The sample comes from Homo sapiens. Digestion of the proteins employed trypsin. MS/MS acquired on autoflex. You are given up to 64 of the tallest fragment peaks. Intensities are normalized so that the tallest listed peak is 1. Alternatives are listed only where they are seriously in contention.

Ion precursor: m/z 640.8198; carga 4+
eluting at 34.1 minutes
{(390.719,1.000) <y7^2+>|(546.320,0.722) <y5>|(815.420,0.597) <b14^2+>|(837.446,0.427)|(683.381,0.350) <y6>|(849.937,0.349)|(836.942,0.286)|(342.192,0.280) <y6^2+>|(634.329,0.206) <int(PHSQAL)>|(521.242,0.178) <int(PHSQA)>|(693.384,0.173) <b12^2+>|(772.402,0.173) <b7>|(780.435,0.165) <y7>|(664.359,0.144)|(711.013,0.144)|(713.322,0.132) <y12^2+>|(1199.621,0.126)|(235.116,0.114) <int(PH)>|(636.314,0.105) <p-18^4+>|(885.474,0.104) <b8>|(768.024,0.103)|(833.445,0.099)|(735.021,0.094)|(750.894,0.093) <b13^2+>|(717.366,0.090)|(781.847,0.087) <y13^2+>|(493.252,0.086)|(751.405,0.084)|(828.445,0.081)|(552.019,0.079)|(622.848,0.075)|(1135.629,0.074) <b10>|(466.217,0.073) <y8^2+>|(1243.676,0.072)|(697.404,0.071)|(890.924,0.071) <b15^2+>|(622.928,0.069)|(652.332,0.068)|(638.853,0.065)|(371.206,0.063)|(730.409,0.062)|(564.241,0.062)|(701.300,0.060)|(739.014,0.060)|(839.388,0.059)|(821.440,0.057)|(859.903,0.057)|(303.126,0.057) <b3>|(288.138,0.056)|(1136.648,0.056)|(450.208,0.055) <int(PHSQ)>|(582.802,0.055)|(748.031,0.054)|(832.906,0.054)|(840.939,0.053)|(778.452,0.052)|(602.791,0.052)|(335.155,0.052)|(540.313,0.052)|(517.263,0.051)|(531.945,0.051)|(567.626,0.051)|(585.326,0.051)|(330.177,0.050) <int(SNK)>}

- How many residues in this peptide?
  It has 22 residues.

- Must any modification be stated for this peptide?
  Yes, specifically trioxidation on C15.

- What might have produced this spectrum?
  TSNKPLMIIHHLDEC(triox)PHSQALK [90%]

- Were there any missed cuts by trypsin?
  No missed cleavages.